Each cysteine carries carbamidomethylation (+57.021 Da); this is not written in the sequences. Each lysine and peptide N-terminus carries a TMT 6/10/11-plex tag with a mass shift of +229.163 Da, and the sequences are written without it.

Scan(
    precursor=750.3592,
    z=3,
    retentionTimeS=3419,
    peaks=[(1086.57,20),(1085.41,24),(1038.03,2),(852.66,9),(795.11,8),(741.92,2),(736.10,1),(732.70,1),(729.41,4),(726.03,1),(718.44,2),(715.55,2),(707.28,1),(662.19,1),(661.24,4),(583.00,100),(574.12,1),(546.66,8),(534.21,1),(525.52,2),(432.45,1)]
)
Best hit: NSFERGEDPLVDDQNER
How sure: 0.90
Chemical formula: C90[13C]4H146N27[15N]O36; Precursor mass error: -0.1 ppm; Matched intensity: 85%; Bond coverage: 3 of 16; From protein: SLIT-ROBO Rho GTPase-activating protein 3 (Srgap3, Q812A2); Protein's organism: Mus musculus; Observed mass: 2248.056 Da; Order not fixed by the main ion series: N1-D8, P9-D12, Q14-R17
Annotation:
583.00	b8++
661.24	y5
662.19	y5 M+1
795.11	b12++
852.66	b13++
1085.41	y9
1086.57	y9 M+1

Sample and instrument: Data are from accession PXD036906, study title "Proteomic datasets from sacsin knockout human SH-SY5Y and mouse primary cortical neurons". In terms of species, the sample is from Mus musculus. The protein sample was treated with trypsin for digestion. How were the ions fragmented? By CID. Fragment masses are of low resolution, good to about 0.5 m/z.